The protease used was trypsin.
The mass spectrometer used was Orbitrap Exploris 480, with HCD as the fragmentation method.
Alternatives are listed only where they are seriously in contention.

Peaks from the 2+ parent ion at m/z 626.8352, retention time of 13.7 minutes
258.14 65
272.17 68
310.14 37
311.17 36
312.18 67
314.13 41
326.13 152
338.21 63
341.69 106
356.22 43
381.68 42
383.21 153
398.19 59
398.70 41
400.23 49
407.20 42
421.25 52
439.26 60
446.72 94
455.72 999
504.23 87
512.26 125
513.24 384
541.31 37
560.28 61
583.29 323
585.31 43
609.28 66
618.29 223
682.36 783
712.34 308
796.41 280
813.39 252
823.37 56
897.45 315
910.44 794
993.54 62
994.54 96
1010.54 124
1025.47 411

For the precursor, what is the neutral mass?
Subtract 1.00728 from the m/z and multiply the result by 2: 1251.656 Da.

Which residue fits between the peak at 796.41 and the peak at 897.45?
The gap comes to 101.04. The residue that fits is threonine (T), residue mass 101.05.

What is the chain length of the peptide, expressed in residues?
A total of 11 residues.

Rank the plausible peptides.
{"ELLTNPGQQPR": "secure, 99%"}

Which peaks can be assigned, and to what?
mz,ion
272.17,y2
400.23,y3
585.31,y5
682.36,y6
341.69,y6^2+
796.41,y7
398.70,y7^2+
897.45,y8
1010.54,y9
356.22,b3
338.21,b3-18
439.26,b4-18

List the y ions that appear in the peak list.
y2, y3, y5, y6, y7, y8 and y9.

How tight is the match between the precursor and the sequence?
From the calculated m/z, 626.8359, an error of -1.0 ppm follows.

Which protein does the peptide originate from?
SDR family NAD(P)-dependent oxidoreductase (HNV28_06905, A0A7Y4IFC6), residues 611 to 621; number of other genes with the same peptide: 1.

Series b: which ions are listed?
b3.